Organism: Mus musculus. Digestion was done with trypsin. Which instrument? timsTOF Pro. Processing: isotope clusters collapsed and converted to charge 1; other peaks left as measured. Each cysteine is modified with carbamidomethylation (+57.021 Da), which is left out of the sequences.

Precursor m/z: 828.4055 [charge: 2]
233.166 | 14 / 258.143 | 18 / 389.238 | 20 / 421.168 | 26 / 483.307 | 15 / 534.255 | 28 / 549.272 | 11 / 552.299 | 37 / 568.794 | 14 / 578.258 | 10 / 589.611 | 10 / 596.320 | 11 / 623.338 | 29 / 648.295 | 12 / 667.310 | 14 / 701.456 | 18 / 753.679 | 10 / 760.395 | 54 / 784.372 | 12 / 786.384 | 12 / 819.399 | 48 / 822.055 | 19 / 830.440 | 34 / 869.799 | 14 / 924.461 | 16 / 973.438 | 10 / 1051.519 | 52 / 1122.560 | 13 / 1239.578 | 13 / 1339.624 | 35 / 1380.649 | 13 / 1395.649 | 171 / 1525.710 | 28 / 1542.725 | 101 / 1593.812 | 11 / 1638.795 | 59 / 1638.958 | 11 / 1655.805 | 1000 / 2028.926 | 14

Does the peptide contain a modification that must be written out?
No, none.

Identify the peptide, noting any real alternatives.
1) LFGTDAQYHAYIEK (prob. 0.99)

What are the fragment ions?
233.166 (a2), 258.143 (y2-H2O), 389.238 (y3), 421.168 (internal FGTD), 534.255 (b5), 552.299 (y4), 623.338 (y5), 760.395 (y6), 819.399 (prec-H2O(2+)), 1051.519 (y8), 1122.560 (y9), 1380.649 (b12), 1395.649 (y12), 1542.725 (y13), 1655.805 (prec)

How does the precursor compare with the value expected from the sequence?
The calculated m/z comes out at 828.4068, for an error of -1.6 ppm.